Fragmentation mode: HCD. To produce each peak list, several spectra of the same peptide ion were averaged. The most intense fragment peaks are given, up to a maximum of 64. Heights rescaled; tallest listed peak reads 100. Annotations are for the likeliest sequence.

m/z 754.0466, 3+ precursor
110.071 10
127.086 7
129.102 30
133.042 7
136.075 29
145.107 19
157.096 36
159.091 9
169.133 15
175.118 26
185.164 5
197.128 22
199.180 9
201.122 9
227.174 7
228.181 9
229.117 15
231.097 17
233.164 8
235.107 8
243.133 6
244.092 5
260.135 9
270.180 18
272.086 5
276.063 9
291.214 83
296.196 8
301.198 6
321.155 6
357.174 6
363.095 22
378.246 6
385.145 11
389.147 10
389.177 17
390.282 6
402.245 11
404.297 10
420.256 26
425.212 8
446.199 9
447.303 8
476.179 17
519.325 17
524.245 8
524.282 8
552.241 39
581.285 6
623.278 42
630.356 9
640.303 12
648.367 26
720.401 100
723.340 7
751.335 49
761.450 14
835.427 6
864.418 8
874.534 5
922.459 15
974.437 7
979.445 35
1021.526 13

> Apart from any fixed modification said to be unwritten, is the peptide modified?
Yes, modified as follows: an iTRAQ 4-plex tag on the N-terminus.

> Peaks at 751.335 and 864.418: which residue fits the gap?
They sit 113.083 apart, and that matches leucine or isoleucine (L/I) (residue mass 113.084).

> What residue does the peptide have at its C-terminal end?
Arginine, written R.

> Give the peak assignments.
y(1) = 175.118; y(3) = 425.212; y(4) = 524.282; y(6) = 720.401; y(7) = 835.427; y(8) = 922.459; y(9) = 1021.526; b(1) = 260.135; b(2) = 389.177; b(3) = 552.241; b(4) = 623.278; b(5) = 751.335; b(6) = 864.418; b(7) = 979.445; y(2)-NH3 = 321.155; a(3) = 524.245; a(5) = 723.340; int(PVV) = 296.196; int(QID) = 357.174; immonium Y = 136.075; intact tag = 145.107

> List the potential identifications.
#1 [iTRAQ4plex]-DEYAQIDFIVSDPVVSYR [99%]

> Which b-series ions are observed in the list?
b1, b2, b3, b4, b5, b6 and b7.

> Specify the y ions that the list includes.
y1, y3, y4, y6, y7, y8 and y9.

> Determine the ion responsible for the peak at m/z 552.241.
You are looking at b(3) at m/z 552.241, which corresponds to the first 3 residues (DEY), charge 1+.